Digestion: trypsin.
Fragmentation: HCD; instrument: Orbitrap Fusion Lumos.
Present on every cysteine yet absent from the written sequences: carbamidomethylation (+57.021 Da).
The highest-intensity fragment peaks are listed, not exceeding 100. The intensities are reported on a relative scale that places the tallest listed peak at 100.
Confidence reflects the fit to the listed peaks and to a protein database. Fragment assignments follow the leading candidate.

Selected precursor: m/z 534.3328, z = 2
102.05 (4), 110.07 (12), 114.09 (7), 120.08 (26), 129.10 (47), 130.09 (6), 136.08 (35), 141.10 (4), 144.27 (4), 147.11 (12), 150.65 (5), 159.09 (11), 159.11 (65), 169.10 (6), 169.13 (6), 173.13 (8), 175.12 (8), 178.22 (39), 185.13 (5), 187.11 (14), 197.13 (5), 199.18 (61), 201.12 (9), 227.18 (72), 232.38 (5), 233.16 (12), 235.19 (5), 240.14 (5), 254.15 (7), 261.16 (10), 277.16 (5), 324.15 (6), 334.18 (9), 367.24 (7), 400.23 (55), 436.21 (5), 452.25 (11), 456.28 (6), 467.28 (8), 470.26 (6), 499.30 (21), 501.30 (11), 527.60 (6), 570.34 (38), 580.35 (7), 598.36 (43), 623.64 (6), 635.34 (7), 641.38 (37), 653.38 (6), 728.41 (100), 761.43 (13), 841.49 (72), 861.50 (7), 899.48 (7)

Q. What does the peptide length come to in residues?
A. 11 residues long.

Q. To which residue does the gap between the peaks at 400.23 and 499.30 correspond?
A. Here the gap is 99.07, a match for valine (V) with its residue mass of 99.07.

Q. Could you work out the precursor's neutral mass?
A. 1066.651 Da; that is (m/z − 1.00728) times 2.

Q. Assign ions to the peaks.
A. y1 +R 175.12; y4 +PAG 400.23; y5 +V 499.30; y6 +A 570.34; y7 +A 641.38; y8 +S 728.41; y9 +L 841.49; b2 +LL 227.18; y6-NH3^2 277.16; a2 199.18; int. PA-CO 141.10; int. PA 169.10; int. VP-CO 169.13; int. LS-CO 173.13; int. VP 197.13; int. LS 201.12

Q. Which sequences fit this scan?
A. LLLSAAVPAGR (0.99)